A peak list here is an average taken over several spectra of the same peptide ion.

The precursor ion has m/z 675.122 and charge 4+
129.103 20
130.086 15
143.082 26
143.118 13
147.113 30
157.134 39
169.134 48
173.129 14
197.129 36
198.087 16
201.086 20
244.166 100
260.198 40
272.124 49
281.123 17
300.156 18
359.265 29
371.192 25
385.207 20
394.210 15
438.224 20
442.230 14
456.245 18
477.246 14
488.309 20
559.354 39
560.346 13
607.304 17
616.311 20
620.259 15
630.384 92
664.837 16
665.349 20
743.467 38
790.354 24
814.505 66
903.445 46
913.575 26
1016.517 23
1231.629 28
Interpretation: TC[+57.0215]PKACIGIITNPVNTTVAIAAEVLK
Confidence in the match: probable, 90%
Modifications: carbamidomethylation on C2
Molecular formula: C118H205N31O36S2
Bonds covered: 8 of 25
Protein: Malate dehydrogenase (mdh, P61889)
Assigned peaks: y1-H2O 129.103; y1-NH3 130.086; y1 147.113; y2 260.198; AAE internal 272.124; AEV internal 300.156; y3 359.265; AAEV internal 371.192; IAAE internal 385.207; y4 488.309; y6 630.384; y7 743.467; y8 814.505; y9 913.575

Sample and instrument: Species sampled: Escherichia coli. Fragmentation: HCD.